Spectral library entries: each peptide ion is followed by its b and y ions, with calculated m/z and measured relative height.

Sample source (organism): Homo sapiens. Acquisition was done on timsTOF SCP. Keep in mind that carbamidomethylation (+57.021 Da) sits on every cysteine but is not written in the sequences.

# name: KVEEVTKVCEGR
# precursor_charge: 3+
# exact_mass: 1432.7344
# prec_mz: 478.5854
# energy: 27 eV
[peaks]
228.171 → 34 b2+
232.140 → 28 y2+
261.110 → 37 y4++
310.645 → 60 y5++
357.213 → 19 b3+
361.183 → 40 y3+
374.692 → 64 y6++
425.216 → 46 y7++
457.271 → 52 b8++
474.750 → 44 y8++
486.256 → 47 b4+
521.214 → 100 y4+
539.271 → 6 y9++
585.324 → 22 b5+
603.793 → 50 y10++
620.282 → 100 y5+
653.327 → 24 y11++
686.372 → 13 b6+
748.377 → 16 y6+
849.425 → 31 y7+
948.493 → 18 y8+
1077.536 → 10 y9+
//

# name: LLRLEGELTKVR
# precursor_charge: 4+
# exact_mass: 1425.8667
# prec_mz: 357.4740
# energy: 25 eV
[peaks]
274.187 → 56 y2+
308.711 → 77 y5++
383.277 → 41 b3+
402.282 → 100 y3+
503.330 → 63 y4+
616.414 → 17 y5+
625.403 → 32 b5+
811.467 → 8 b7+
//

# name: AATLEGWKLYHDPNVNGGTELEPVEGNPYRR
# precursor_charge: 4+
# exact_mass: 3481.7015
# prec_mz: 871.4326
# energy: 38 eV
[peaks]
244.129 → 100 b3+
296.172 → 64 y4++
357.213 → 69 b4+
381.704 → 31 y6++
486.256 → 26 b5+
543.277 → 28 b6+
544.286 → 43 y9++
635.833 → 73 b11++
665.349 → 58 y11++
693.346 → 72 b12++
729.357 → 24 b7+
729.870 → 38 y12++
741.872 → 37 b13++
762.401 → 46 y6+
798.894 → 38 b14++
808.905 → 62 y14++
837.416 → 16 y15++
848.428 → 34 b15++
857.452 → 20 b8+
891.443 → 26 y7+
894.437 → 27 y16++
905.450 → 28 b16++
943.971 → 16 y17++
970.536 → 32 b9+
1000.993 → 40 y18++
1049.519 → 24 y19++
1087.564 → 46 y9+
1198.579 → 6 b22++
//

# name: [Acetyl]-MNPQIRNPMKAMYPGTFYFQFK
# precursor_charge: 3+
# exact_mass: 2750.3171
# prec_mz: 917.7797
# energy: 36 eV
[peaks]
288.101 → 40 b2+
294.181 → 42 y2+
385.154 → 47 b3+
513.213 → 88 b4+
567.785 → 57 y9++
569.308 → 59 y4+
626.297 → 38 b5+
649.316 → 98 y10++
662.337 → 67 b11++
727.857 → 94 b12++
782.398 → 34 b6+
809.389 → 74 b13++
814.403 → 100 y13++
857.915 → 53 b14++
896.441 → 97 b7+
1037.509 → 84 y8+
1124.534 → 47 b9+
1134.562 → 68 y9+
//

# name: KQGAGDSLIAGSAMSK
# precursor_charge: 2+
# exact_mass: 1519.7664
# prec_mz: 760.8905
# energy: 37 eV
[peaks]
365.185 → 100 y3+
385.219 → 49 b4+
436.222 → 40 y4+
523.254 → 99 y5+
557.268 → 68 b6+
580.276 → 63 y6+
644.300 → 24 b7+
651.313 → 76 y7+
757.384 → 95 b8+
764.397 → 13 y8+
870.468 → 85 b9+
998.527 → 54 b11+
1079.540 → 35 y11+
1287.636 → 11 b14+
//

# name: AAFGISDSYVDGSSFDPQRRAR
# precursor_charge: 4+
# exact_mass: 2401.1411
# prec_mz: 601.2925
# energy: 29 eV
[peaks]
290.150 → 58 b3+
347.171 → 47 b4+
392.238 → 51 y6++
449.752 → 51 y7++
460.255 → 31 b5+
638.829 → 100 y11++
686.417 → 47 y5+
696.342 → 47 y12++
745.877 → 33 y13++
749.346 → 35 b8+
827.408 → 80 y14++
870.924 → 31 y15++
971.954 → 60 y17++
//

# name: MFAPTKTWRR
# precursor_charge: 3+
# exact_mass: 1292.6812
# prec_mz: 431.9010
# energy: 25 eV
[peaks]
279.116 → 22 b2+
331.220 → 29 y2+
424.248 → 22 y6++
447.206 → 25 b4+
472.775 → 45 y7++
508.293 → 100 y8++
581.828 → 49 y9++
618.347 → 12 y4+
847.490 → 29 y6+
944.542 → 4 y7+
//

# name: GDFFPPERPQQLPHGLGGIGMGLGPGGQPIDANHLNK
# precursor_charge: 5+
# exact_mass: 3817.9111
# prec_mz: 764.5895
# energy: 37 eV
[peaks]
261.156 → 52 y2+
313.174 → 71 y5++
320.124 → 43 b3+
374.240 → 45 y3+
406.206 → 56 y7++
467.193 → 26 b4+
511.275 → 35 y9++
511.299 → 33 y4+
603.815 → 100 y11++
625.342 → 15 y5+
680.852 → 28 y13++
696.379 → 35 y6+
706.852 → 53 b12++
709.363 → 21 y14++
765.905 → 48 y15++
811.406 → 22 y7+
924.490 → 35 y8+
1021.543 → 29 y9+
1051.034 → 38 b20++
//

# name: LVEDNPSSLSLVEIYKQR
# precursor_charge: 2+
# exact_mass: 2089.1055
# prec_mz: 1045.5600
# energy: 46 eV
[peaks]
342.202 → 84 b3+
431.272 → 59 y3+
457.229 → 100 b4+
571.272 → 77 b5+
594.336 → 51 y4+
707.420 → 38 y5+
836.462 → 15 y6+
935.531 → 33 y7+
955.473 → 74 b9+
1048.615 → 34 y8+
1248.731 → 85 y10+
//

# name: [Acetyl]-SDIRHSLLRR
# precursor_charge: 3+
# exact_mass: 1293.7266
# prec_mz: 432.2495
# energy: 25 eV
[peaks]
322.714 → 94 y5++
326.164 → 52 b5++
369.680 → 52 b6++
391.243 → 100 y6++
444.304 → 69 y3+
514.262 → 54 b4+
557.388 → 26 y4+
560.815 → 34 b9++
583.349 → 30 y9++
644.420 → 7 y5+
651.321 → 52 b5+
964.521 → 29 b8+
//